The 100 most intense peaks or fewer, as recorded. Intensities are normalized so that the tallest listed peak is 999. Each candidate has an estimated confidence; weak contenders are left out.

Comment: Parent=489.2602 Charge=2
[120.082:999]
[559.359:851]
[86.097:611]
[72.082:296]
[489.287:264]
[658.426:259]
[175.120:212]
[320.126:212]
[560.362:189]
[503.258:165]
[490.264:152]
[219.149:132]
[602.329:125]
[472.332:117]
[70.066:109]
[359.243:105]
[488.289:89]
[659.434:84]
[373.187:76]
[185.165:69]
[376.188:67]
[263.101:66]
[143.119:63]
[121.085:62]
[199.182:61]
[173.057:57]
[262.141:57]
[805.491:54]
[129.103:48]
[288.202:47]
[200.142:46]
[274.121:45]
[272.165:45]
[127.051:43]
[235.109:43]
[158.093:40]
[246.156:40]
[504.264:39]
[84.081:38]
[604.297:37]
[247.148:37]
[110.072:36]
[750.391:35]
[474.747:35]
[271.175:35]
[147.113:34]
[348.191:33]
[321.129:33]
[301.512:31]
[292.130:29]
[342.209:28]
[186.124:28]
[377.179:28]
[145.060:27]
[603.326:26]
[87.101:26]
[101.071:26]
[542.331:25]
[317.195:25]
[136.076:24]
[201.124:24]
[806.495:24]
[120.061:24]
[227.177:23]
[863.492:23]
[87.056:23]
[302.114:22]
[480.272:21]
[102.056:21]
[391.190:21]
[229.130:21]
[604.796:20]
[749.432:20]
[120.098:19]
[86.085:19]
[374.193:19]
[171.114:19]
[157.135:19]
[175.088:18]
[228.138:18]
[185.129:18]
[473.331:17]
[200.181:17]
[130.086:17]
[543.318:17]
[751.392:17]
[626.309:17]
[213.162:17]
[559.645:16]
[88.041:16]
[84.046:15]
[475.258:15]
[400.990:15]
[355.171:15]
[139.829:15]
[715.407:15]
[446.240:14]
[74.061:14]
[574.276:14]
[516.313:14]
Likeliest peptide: (fo)-SFLVGEAAR
Estimated probability: 0.85
Close rivals: another sequence or form, probability 0.15
Theoretical neutral mass: 976.4978 Da | Matched intensity: 41% | Bonds covered: 7 of 8 | From protein: Peroxisomal acyl-coenzyme A oxidase 1 (ACOX1, Q15067) | Taxon: Homo sapiens | Stretches of unproven order: S1-F2
Annotated peaks:
y1	175.120
y2	246.156
y3	317.195
y4	446.240
y5	503.258
y6	602.329
y7	715.407
b2	263.101
b3	376.188
b4	475.258
y1-NH3	158.093
y2-NH3	229.130
a1	88.041
a2	235.109
a3	348.191
internal LV-CO	185.165
internal LV	213.162
Imm-V	72.082
Imm-E-H2O	84.046
Imm-L/I	86.097
Imm-E	102.056
Imm-F	120.082
Imm-L/I isotope	87.101
Imm-F isotope	121.085
y5 isotope	504.264

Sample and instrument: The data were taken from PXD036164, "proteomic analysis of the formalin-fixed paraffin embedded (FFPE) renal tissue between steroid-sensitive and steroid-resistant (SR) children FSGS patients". Organism of origin: Homo sapiens. Sample details: material: kidney biopsy, formalin-fixed paraffin-embedded; clinical group: focal segmental glomerulosclerosis (children). The digesting enzyme was trypsin. Setup: Q Exactive HF, HCD.